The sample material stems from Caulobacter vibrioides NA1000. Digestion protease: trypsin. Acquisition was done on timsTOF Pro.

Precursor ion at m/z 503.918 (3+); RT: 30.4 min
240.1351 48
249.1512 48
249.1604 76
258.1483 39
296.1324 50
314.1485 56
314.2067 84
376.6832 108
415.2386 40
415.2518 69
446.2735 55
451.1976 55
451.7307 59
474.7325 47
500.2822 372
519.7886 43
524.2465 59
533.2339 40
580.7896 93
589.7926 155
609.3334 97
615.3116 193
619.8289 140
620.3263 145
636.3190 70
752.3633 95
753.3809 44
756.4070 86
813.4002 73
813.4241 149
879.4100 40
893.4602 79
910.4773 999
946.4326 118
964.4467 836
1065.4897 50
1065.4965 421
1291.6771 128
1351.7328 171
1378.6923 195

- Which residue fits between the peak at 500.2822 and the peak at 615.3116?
  The residue matching the gap of 115.0294 is aspartate (D), residue mass 115.0269.

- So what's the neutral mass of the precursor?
  With 1.00728 as the proton mass, (m/z − 1.00728) × 3 = 1508.732 Da.

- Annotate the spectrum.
  - y4, 500.2822
- y5, 615.3116
- y6, 752.3633
- y6^2, 376.6832
- y8, 964.4467
- y9, 1065.4965
- y10^2, 589.7926
- y11, 1291.6771
- y12, 1378.6923
- y8-18, 946.4326
- y9-18^2, 524.2465
- y10-18^2, 580.7896
- b3-18, 314.1485
- SLL internal, 314.2067
- SLLT internal, 415.2518

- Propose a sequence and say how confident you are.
  MSLLTPDHDPVER
Estimated confidence: secure, 99%